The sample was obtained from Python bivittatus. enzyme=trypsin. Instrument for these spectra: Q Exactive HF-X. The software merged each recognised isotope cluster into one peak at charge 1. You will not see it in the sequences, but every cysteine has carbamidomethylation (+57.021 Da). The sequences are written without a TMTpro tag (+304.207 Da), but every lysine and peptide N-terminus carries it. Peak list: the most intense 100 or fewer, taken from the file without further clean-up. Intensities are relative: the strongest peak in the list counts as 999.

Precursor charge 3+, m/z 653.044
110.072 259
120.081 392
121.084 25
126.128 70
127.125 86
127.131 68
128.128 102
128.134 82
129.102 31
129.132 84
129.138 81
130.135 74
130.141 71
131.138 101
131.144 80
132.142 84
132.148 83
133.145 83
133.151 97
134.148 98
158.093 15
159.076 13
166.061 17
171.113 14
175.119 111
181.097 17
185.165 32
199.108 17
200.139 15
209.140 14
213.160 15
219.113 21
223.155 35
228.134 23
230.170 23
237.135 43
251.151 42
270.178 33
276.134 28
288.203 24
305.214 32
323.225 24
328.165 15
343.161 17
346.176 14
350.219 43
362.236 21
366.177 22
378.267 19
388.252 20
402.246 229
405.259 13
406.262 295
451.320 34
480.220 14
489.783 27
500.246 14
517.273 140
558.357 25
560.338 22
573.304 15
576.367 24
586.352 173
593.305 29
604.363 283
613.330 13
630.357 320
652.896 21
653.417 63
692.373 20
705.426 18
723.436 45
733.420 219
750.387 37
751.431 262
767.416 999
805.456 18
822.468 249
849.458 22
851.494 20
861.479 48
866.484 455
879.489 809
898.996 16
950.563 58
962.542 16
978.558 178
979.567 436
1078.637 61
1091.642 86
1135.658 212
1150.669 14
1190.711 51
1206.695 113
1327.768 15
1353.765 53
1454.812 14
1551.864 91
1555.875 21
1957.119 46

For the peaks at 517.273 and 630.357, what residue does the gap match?
The spacing of 113.084 matches leucine or isoleucine (L/I), whose residue mass is 113.084.

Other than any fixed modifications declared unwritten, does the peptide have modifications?
Negative.

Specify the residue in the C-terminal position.
Arginine, written R.

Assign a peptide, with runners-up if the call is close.
#1 TPTFAGVLVHLDNLR (secure)

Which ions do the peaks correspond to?
110.072 H immonium, 120.081 F immonium, 121.084 F immonium M+1, 126.128 reporter, 127.125 reporter, 127.131 reporter, 128.128 reporter, 128.134 reporter, 129.132 reporter, 129.138 reporter, 130.135 reporter, 130.141 reporter, 131.138 reporter, 131.144 reporter, 132.142 reporter, 132.148 reporter, 133.145 reporter, 133.151 reporter, 134.148 reporter, 158.093 y1-NH3, 171.113 int(PT-CO), 175.119 y1, 181.097 int(PT-H2O), 185.165 int(VL-CO), 199.108 int(PT), 200.139 int(NL-CO), 209.140 int(VH-CO), 213.160 int(VL), 219.113 int(FA), 223.155 int(HL-CO), 228.134 int(NL), 237.135 int(VH), 251.151 int(HL), 276.134 int(FAG), 288.203 y2, 305.214 cleaved tag, 328.165 int(PTF-H2O), 343.161 int(LDN), 346.176 int(PTF), 350.219 int(LVH), 366.177 int(HLD), 378.267 a1, 402.246 y3, 406.262 b1, 480.220 int(HLDN), 500.246 y4-NH3, 517.273 y4, 573.304 int(PTFAGV), 576.367 a3, 586.352 b3-H2O, 604.363 b3, 613.330 y5-NH3, 630.357 y5, 723.436 a4, 733.420 b4-H2O, 750.387 y6-NH3, 751.431 b4, 767.416 y6, 822.468 b5, 849.458 y7-NH3, 851.494 a6, 861.479 b6-H2O, 866.484 y7, 879.489 b6, 950.563 a7, 962.542 y8-NH3, 978.558 b7, 979.567 y8, 1078.637 y9, 1091.642 b8, 1135.658 y10, 1190.711 b9, 1206.695 y11, 1327.768 b10, 1353.765 y12, 1454.812 y13, 1551.864 y14, 1555.875 b12, 1957.119 precursor